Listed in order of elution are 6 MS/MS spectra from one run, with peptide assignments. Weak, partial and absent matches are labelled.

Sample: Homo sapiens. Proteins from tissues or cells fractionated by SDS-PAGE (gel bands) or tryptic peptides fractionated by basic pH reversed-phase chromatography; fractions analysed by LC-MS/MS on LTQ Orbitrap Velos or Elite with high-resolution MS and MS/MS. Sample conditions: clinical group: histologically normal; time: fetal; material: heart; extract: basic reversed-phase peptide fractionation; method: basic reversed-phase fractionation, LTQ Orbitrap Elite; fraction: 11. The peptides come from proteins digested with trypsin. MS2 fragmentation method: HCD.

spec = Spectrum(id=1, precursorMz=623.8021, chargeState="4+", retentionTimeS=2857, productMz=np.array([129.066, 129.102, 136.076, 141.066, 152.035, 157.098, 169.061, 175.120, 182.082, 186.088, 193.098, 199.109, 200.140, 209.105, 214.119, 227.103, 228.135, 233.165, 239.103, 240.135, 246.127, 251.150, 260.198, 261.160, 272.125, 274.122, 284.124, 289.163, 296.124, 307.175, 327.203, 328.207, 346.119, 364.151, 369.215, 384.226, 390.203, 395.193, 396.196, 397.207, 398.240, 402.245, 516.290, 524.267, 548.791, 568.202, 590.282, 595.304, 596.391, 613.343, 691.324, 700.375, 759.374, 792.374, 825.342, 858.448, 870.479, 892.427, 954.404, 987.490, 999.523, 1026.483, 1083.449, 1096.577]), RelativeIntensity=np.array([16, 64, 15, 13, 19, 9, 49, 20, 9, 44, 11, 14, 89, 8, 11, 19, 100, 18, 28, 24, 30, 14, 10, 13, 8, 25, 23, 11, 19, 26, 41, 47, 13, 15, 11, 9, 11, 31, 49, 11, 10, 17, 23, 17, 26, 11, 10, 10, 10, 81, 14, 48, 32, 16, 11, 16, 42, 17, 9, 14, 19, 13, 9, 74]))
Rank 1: GQC[Carbamidomethyl]IIHAEN[Deamidated]DEKPEGLSPNLNR
Estimated confidence: 99%
Calculated mass: 2491.1762 Da
Order not fixed by the main ion series: G1-Q2, I4-H6, A7-K12, G15-L16
Explained peaks: 169.061 -> b2-NH3, 175.120 -> y1, 186.088 -> b2, 284.124 -> int PEG, 289.163 -> y2, 307.175 -> y5^2+, 346.119 -> b3, 397.207 -> int PEGL, 402.245 -> y3, 516.290 -> y4, 524.267 -> int C[Carbamidomethyl]IIH, 548.791 -> y10^2+, 613.343 -> y5, 700.375 -> y6, 870.479 -> y8, 892.427 -> y16^2+, 999.523 -> y9, 1096.577 -> y10

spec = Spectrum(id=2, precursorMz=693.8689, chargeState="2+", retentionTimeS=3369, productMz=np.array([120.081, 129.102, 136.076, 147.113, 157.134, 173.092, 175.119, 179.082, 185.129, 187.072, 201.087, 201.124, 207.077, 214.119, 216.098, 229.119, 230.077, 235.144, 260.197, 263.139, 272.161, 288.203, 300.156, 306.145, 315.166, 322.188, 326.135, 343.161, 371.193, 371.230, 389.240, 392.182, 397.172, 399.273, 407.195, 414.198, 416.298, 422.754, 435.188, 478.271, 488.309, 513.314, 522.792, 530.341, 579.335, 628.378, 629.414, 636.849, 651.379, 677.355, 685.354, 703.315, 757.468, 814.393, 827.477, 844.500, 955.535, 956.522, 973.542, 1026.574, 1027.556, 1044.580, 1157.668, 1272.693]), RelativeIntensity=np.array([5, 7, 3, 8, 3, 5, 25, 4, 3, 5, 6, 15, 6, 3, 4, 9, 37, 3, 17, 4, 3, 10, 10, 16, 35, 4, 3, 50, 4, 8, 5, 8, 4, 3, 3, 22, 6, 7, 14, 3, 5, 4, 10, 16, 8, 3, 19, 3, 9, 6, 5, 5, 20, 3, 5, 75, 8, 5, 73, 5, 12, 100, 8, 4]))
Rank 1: [Carbamyl]-ADIAESQVNKLR
Estimated confidence: 99%
Calculated mass: 1385.7263 Da
Order not fixed by the main ion series: none
Explained peaks: 157.134 -> int IA-CO, 173.092 -> int AE-CO, 175.119 -> y1, 185.129 -> int IA, 201.087 -> int AE, 201.124 -> int DI-CO, 214.119 -> int VN, 216.098 -> int SQ, 229.119 -> int DI, 230.077 -> b2, 288.203 -> y2, 300.156 -> int DIA, 315.166 -> a3, 343.161 -> b3, 399.273 -> y3-NH3, 414.198 -> b4, 416.298 -> y3, 422.754 -> y7^2+, 478.271 -> y8-H2O^2+, 513.314 -> y4-NH3, 522.792 -> y9^2+, 530.341 -> y4, 579.335 -> y10^2+, 629.414 -> y5, 636.849 -> y11^2+, 685.354 -> prec-NH3^2+, 757.468 -> y6, 827.477 -> y7-NH3, 844.500 -> y7, 955.535 -> y8-H2O, 956.522 -> y8-NH3, 973.542 -> y8, 1026.574 -> y9-H2O, 1027.556 -> y9-NH3, 1044.580 -> y9, 1157.668 -> y10, 1272.693 -> y11

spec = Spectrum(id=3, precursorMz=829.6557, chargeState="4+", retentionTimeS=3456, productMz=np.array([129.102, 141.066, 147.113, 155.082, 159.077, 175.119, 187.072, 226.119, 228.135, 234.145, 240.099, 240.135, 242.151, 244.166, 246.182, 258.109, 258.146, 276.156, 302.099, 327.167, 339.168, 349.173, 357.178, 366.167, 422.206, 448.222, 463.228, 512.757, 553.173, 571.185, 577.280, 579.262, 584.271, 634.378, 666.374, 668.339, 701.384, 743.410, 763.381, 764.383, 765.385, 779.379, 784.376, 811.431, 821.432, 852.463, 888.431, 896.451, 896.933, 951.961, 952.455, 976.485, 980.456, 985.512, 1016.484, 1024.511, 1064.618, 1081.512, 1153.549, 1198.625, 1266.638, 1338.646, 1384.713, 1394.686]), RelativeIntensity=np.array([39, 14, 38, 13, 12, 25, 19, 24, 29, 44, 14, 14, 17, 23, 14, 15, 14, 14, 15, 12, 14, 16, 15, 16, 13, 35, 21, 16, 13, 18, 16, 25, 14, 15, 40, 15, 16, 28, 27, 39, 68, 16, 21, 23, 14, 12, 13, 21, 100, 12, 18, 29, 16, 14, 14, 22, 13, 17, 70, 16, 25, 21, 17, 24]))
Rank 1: ADDPLRLDQELQQPQTQEKTSNSLTEDSK as its M+1 isotope
Estimated confidence: 90%
Calculated mass: 3313.5910 Da
Order not fixed by the main ion series: A1-D2, P4-R6, L7-D8, P14-Q15, T16-Q17, E18-K19, S21-N22, S23-L24, T25-E26
Explained peaks: 129.102 -> y1-H2O, 147.113 -> y1, 159.077 -> a2, 187.072 -> b2, 226.119 -> int QP, 234.145 -> y2, 240.099 -> int QE-H2O, 240.135 -> int EK-H2O, 242.151 -> int LQ, 258.109 -> int QE, 258.146 -> int EK, 302.099 -> b3, 327.167 -> int PQT, 349.173 -> y3, 357.178 -> int LDQ, 512.757 -> b9^2+, 577.280 -> b10^2+, 579.262 -> y5, 584.271 -> int PQTQE, 668.339 -> b6, 764.383 -> y20^3+, 779.379 -> y7, 784.376 -> y14^2+, 888.431 -> y16-NH3^2+, 896.451 -> b8, 896.933 -> y16^2+, 951.961 -> y17-H2O^2+, 952.455 -> y17-NH3^2+, 980.456 -> y9, 1016.484 -> y18-NH3^2+, 1024.511 -> b9, 1081.512 -> y10, 1153.549 -> b10, 1266.638 -> b11, 1338.646 -> y12, 1394.686 -> b12

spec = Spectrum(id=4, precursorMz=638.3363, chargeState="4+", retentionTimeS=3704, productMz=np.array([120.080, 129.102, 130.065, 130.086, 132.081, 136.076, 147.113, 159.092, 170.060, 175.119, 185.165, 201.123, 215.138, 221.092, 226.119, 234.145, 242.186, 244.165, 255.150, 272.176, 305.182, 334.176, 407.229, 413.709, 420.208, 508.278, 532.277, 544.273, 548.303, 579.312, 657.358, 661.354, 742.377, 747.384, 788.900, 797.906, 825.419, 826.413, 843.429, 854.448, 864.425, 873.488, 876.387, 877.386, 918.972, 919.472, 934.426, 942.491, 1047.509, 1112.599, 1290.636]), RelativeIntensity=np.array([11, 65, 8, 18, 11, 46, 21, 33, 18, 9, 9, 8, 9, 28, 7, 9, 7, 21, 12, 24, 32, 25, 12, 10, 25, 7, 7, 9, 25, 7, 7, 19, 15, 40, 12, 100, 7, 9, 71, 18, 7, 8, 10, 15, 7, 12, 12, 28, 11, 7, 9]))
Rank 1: WLKGTQEITGDDRFELIKDGTK
Estimated confidence: 90%
Calculated mass: 2549.3126 Da
Order not fixed by the main ion series: W1-Q6, G10-D11, D12-I17, G20-T21
Explained peaks: 120.080 -> Imm-F, 129.102 -> y1-H2O, 130.086 -> y1-NH3, 147.113 -> y1, 159.092 -> Imm-W, 215.138 -> int IT, 234.145 -> b4-H2O^2+, 242.186 -> int LK, 272.176 -> a2, 305.182 -> y3, 413.709 -> b7-NH3^2+, 420.208 -> y4, 532.277 -> y14^3+, 548.303 -> y5, 661.354 -> y11^2+, 747.384 -> y13^2+, 788.900 -> y14-H2O^2+, 797.906 -> y14^2+, 825.419 -> b7-H2O, 826.413 -> b7-NH3, 843.429 -> b7, 854.448 -> y15^2+, 918.972 -> y16^2+, 919.472 -> y16^2+ iso1

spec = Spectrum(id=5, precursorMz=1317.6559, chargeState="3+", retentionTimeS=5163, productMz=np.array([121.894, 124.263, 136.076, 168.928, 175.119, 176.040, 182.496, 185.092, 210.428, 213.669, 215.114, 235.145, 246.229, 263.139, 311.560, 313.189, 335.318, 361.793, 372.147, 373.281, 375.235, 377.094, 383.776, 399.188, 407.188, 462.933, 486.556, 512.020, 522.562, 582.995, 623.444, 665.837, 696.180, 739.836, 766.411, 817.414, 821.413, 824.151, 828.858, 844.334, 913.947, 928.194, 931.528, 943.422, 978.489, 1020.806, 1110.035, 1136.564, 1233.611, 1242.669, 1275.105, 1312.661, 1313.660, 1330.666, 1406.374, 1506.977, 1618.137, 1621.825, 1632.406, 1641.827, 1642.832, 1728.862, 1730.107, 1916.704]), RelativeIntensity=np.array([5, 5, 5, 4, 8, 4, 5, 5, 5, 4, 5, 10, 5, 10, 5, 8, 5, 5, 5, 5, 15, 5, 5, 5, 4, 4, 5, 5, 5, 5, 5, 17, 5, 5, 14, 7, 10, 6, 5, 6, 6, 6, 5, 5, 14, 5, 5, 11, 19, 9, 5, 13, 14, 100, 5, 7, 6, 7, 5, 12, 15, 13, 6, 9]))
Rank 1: VYAENSAGLSSPSDPSKFTLAVSPVDPPGTPDYIDVTR as its M+1 isotope
Estimated confidence: 85%
Calculated mass: 3948.9269 Da
Order not fixed by the main ion series: V1-Y2, A3-V22, P24-D26, G29-T30, P31-D32, Y33-D35, V36-T37
Explained peaks: 136.076 -> Imm-Y, 175.119 -> y1, 185.092 -> int SP, 235.145 -> a2, 263.139 -> b2, 313.189 -> int PSK, 375.235 -> y3, 399.188 -> int SPVD, 665.837 -> y12^2+, 766.411 -> y6, 821.413 -> y15^2+, 978.489 -> y8, 1136.564 -> y10, 1233.611 -> y11, 1312.661 -> y12-H2O, 1313.660 -> y12-H2O iso1, 1330.666 -> y12, 1641.827 -> y15, 1642.832 -> y15 iso1, 1728.862 -> y16

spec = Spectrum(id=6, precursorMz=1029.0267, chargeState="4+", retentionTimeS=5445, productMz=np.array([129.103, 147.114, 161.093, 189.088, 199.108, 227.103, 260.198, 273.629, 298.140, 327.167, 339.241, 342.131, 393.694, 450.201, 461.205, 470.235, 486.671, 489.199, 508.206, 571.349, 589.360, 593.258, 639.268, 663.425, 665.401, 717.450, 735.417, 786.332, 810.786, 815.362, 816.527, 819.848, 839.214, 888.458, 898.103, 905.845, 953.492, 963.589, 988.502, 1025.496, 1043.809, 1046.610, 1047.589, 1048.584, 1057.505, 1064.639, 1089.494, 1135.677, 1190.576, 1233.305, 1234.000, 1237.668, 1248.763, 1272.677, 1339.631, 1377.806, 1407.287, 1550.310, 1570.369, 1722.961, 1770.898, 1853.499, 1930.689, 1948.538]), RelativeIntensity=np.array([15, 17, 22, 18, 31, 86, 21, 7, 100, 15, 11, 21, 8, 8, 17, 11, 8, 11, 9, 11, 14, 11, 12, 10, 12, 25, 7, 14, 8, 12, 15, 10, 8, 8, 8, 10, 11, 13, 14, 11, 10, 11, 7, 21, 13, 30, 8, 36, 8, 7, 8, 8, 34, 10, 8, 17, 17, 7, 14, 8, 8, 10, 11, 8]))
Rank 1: STPEAPEDFPQ[Deamidated]TPLKGPAVEALDSEQEIATFVKDTILK
Estimated confidence: 60%
Runners-up: STPEAPEDFPQTPLKGPAVEALDSEQ[Deamidated]EIATFVKDTILK 15%; STPEAPEDFPQTPLKGPAVEALDSEQEIATFVKDTILK as its M+1 isotope 10%
Explained peaks for the leading candidate: 129.103 -> y1-H2O, 147.114 -> y1, 161.093 -> a2, 189.088 -> b2, 260.198 -> y2, 298.140 -> int PEA, 339.241 -> int PLK, 342.131 -> int PED, 489.199 -> int PEDF, 571.349 -> y5-H2O, 589.360 -> y5, 639.268 -> int PEAPED, 717.450 -> y6, 816.527 -> y7, 905.845 -> y25^3+, 963.589 -> y8, 1064.639 -> y9, 1135.677 -> y10, 1237.668 -> y23^2+, 1248.763 -> y11, 1377.806 -> y12, 1570.369 -> y29^2+